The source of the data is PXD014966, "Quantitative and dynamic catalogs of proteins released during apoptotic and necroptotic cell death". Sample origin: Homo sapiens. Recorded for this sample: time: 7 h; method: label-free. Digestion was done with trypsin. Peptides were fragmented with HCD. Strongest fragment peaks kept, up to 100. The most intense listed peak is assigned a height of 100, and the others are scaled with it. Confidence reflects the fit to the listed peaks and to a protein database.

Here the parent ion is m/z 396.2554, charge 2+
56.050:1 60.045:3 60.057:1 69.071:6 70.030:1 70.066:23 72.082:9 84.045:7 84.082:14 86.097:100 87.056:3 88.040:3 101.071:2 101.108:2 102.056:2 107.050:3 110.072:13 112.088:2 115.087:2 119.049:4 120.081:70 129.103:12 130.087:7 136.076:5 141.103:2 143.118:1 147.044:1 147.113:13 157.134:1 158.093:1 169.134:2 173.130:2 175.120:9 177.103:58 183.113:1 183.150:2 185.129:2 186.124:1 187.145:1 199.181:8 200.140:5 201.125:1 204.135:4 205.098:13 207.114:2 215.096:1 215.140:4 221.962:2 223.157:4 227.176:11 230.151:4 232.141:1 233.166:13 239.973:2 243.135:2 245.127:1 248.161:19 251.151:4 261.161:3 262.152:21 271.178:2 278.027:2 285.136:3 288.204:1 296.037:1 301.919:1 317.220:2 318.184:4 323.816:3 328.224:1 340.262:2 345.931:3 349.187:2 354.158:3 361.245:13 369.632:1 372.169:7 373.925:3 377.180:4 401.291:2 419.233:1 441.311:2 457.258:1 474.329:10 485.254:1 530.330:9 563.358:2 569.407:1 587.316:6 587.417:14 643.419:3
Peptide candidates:
- GFLLLTK, probability 0.90
PTMs: none
Molecular formula: C39H66N8O9
Calculated monoisotopic mass: 790.4953 Da
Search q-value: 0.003
Protein match: Lysosomal-trafficking regulator (LYST, Q99698)
Protein's organism: Homo sapiens
Fragment matches: 84.082 immonium K-NH3, 86.097 immonium L/I, 101.108 immonium K, 120.081 immonium F, 129.103 y(1)-H2O, 130.087 y(1)-NH3, 147.113 y(1), 177.103 a(2), 187.145 LT-CO internal, 199.181 LL-CO internal, 205.098 b(2), 215.140 LT internal, 227.176 LL internal, 230.151 y(2)-H2O, 233.166 FL-CO internal, 248.161 y(2), 261.161 FL internal, 318.184 b(3), 328.224 LLT internal, 340.262 LLL internal, 361.245 y(3), 441.311 LLLT internal, 474.329 y(4), 569.407 y(5)-H2O, 587.417 y(5)